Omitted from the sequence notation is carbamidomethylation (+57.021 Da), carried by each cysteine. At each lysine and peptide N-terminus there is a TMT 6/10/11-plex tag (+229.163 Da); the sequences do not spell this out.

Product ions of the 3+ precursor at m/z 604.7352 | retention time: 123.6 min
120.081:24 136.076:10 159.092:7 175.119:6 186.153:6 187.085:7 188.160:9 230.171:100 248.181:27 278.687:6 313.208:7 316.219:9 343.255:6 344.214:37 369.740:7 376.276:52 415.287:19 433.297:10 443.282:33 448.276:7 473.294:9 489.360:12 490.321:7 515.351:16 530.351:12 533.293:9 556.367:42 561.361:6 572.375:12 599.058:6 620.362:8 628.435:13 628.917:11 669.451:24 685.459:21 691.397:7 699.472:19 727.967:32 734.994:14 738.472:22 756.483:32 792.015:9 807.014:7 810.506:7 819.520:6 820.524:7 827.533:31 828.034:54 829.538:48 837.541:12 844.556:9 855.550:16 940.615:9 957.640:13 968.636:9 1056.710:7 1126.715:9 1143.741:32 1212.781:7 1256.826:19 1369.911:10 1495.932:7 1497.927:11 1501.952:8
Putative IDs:
#1 NVLISVLQAIRK (confidence 0.99)
Modified residues: only the fixed ones | Molecular formula: C77[13C]8H152N20[15N]2O20 | Calculated mass: 1811.1762 Da | Error: +4.2 ppm | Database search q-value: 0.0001 | Protein: Cytoplasmic FMR1-interacting protein 2 (Cyfip2, Q5SQX6) | Protein's organism: Mus musculus | Measured neutral mass: 1811.184 Da | Residues whose order the peaks leave open: Q8-R11
Interpreted peaks:
376.28 → y1
844.56 → y5
957.64 → y6
1056.71 → y7
1143.74 → y8
572.38 → y8 2+
1256.83 → y9
628.92 → y9 2+
1369.91 → y10
685.46 → y10 2+
734.99 → y11 2+
344.21 → b1
443.28 → b2
556.37 → b3
669.45 → b4
756.48 → b5
855.55 → b6
968.64 → b7
515.35 → y2-NH3
628.44 → y3-NH3
699.47 → y4-NH3
827.53 → y5-NH3
940.62 → y6-NH3
1126.72 → y8-NH3
738.47 → b5-H2O
837.54 → b6-H2O
316.22 → a1
415.29 → a2
599.06 → parent-NH3 3+
230.17 → intact tag

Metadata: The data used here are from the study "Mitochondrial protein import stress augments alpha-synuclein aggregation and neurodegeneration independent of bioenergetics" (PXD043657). In terms of species, the sample is from Mus musculus. Conditions of this sample: material: spinal cord, Triton X-100 insoluble fraction; extract: 0.5% Triton X-100 insoluble fraction. Protease used: trypsin. Source instrument: Orbitrap Fusion Lumos.